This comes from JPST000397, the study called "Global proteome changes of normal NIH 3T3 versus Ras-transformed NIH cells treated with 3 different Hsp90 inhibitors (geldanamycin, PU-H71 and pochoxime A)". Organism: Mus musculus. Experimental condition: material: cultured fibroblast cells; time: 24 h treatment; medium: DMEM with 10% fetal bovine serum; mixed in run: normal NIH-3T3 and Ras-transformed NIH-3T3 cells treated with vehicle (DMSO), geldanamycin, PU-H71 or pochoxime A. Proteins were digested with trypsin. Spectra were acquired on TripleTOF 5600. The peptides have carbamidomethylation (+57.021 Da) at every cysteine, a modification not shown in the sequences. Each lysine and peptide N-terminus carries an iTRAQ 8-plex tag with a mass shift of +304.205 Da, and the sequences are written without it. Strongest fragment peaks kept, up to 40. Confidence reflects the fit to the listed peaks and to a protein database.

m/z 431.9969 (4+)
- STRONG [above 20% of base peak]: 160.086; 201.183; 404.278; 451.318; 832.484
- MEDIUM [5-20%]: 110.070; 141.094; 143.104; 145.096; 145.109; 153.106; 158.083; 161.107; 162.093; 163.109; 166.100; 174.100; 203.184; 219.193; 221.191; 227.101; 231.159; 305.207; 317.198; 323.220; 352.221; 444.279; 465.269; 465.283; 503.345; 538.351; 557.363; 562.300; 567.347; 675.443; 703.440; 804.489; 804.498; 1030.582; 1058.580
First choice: RLEEPEESK, 0.99
Modifications: only the fixed ones | Molecular formula: C60[13C]14H125N19[15N]2O25 | Precursor mass error: +1.1 ppm | Explained intensity: 30% | Measured neutral mass: 1723.958 Da | Order not shown by the fragments: L2-E3
Peak assignments:
451.32: y1
538.35: y2
231.16: b1++
703.44: b3
352.22: b3++
832.48: b4
465.27: b5++
1058.58: b6
557.36: b2-NH3
675.44: a3
804.49: a4
1030.58: a6